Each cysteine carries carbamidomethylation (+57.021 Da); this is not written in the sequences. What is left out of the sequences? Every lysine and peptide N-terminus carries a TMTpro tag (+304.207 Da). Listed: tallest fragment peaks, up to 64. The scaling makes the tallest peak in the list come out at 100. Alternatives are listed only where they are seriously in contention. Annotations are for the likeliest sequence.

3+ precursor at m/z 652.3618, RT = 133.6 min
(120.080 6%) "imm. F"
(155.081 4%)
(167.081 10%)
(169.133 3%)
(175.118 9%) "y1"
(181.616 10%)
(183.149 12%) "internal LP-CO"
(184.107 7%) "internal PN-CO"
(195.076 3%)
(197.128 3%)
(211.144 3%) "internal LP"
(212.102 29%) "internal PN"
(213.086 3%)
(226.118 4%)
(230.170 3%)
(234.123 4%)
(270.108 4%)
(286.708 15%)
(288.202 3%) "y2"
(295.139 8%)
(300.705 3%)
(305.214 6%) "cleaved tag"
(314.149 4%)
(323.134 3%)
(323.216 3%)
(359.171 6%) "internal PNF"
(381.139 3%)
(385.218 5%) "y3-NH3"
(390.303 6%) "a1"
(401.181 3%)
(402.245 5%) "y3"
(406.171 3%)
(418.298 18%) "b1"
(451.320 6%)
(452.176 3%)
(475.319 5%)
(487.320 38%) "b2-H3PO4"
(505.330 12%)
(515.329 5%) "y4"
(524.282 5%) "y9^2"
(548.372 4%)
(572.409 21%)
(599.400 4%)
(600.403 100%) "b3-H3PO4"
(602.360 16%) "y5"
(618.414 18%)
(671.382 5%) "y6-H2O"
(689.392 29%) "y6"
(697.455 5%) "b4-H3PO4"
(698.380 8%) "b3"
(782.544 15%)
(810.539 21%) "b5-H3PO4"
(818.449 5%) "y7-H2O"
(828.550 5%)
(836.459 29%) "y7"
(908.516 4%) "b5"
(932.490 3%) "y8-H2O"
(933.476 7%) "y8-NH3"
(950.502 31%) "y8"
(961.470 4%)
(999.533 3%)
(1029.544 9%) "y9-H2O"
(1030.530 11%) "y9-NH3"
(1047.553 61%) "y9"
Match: IS[+79.9663]LPLPNFSSLNLR
Estimated confidence: 99%
Precursor error: +1.1 ppm
Backbone bonds with an ion: 11 of 13
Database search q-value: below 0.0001
Order not fixed by the main ion series: S2-L3, P4-L5

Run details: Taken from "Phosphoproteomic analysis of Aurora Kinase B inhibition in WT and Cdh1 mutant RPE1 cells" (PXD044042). Species: Homo sapiens. Sample details: strain: RPE1; material: cells; tmt mix: wild type and Cdh1 mutant, barasertib and untreated. The peptides come from proteins digested with trypsin. How were the spectra acquired? On Orbitrap Eclipse, using HCD.